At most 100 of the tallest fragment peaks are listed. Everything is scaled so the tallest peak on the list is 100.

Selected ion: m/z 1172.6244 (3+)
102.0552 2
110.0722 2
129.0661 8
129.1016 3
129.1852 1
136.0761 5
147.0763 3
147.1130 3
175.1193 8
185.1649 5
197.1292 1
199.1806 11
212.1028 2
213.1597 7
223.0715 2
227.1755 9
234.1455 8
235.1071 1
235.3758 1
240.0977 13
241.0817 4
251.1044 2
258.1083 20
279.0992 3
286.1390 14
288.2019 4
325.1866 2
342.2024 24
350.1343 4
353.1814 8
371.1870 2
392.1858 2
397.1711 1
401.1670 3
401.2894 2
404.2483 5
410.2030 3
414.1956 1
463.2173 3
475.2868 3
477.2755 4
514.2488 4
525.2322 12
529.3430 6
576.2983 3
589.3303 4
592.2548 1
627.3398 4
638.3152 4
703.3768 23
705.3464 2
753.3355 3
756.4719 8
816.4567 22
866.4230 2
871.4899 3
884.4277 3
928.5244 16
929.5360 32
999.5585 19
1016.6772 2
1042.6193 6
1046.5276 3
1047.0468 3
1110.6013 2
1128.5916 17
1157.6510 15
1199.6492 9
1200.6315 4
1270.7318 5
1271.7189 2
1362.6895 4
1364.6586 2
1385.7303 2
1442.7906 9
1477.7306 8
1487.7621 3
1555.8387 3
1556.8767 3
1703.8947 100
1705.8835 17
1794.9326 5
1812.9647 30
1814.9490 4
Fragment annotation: -
Leading candidate: no peptide assigned
Neutral mass: 3514.851 Da

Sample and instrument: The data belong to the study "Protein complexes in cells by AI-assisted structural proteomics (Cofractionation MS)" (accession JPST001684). organism=Bacillus subtilis subsp. subtilis str. 168. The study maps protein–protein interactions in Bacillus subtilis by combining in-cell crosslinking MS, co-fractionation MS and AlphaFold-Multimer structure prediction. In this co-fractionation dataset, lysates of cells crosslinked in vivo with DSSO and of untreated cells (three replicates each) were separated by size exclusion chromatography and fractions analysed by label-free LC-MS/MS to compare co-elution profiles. Conditions of this sample: strain: 168. Proteins were proteolysed with trypsin. Recorded on Q Exactive.